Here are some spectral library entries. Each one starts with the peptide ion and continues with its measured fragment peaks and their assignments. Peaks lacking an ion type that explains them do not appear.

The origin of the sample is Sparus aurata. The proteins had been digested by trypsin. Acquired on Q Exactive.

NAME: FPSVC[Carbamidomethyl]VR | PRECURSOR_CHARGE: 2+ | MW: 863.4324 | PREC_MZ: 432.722
Peak,m/z,Relative intensity,Annotation
1,717.37,14,y6
2,620.31,50,y5
3,602.30,2,y5-H2O
4,533.28,14,y4
5,417.19,3,y3-NH3
6,359.19,48,y6^2+
7,274.19,3,y2
8,245.13,6,b2
9,217.13,11,a2
10,185.09,8,internal-PS
11,175.12,15,y1
12,167.08,3,internal-PS-H2O
13,158.09,2,y1-NH3
14,157.10,9,internal-PS-CO
15,120.08,64,imm(F)
16,72.08,20,imm(V)
17,70.07,100,imm(P)
18,60.04,2,imm(S)
ID confidence: confident

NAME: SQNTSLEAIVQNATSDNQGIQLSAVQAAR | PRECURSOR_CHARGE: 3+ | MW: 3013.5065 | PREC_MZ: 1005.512
Peak,m/z,Relative intensity,Annotation
1,1729.88,6,y17
2,1659.83,12,y16 13C
3,1658.83,11,y16
4,1557.80,13,y15
5,1471.76,8,y14 13C
6,1470.76,7,y14
7,1355.73,13,y13
8,1242.69,6,y12 13C
9,1241.70,6,y12
10,1113.63,68,y11
11,1096.62,5,y11-NH3
12,1056.61,18,y10
13,1043.53,10,b10
14,1027.52,5,y20-NH3^2+
15,1026.51,5,b10-NH3
16,944.46,7,b9
17,943.53,100,y9
18,927.44,12,b9-NH3
19,926.45,7,b9-H2O
20,831.38,21,b8
21,815.47,51,y8
22,813.37,11,b8-H2O
23,760.34,5,b7
24,742.33,8,b7-H2O
25,702.39,82,y7
26,615.36,23,y6
27,613.29,12,b6-H2O
28,544.32,21,y5
29,500.21,7,b5-H2O
30,445.25,33,y4
31,431.19,8,b4
32,428.22,5,y4-NH3
33,413.21,6,internal-VQNA
34,317.19,19,y3
35,246.15,15,y2
36,243.11,12,internal-QN
37,242.15,5,internal-IQ
38,228.13,13,internal-VQ
39,216.10,26,b2
ID confidence: confident

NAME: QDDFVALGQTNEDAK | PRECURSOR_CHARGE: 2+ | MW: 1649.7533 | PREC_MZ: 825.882
Peak,m/z,Relative intensity,Annotation
1,1145.57,16,y11
2,1046.51,73,y10
3,975.47,43,y9
4,957.45,14,y9-H2O
5,862.39,94,y8
6,677.31,22,y6
7,658.28,15,b6-H2O
8,576.26,15,y5
9,506.19,19,b4
10,489.16,24,b4-NH3
11,359.12,38,b3
12,341.11,19,b3-H2O
13,244.09,28,b2
14,226.08,16,b2-H2O
15,218.15,20,y2
16,201.12,20,y2-NH3
17,147.11,53,y1
18,130.09,36,y1-NH3
19,129.10,43,y1-H2O
20,120.08,100,imm(F)
ID confidence: confident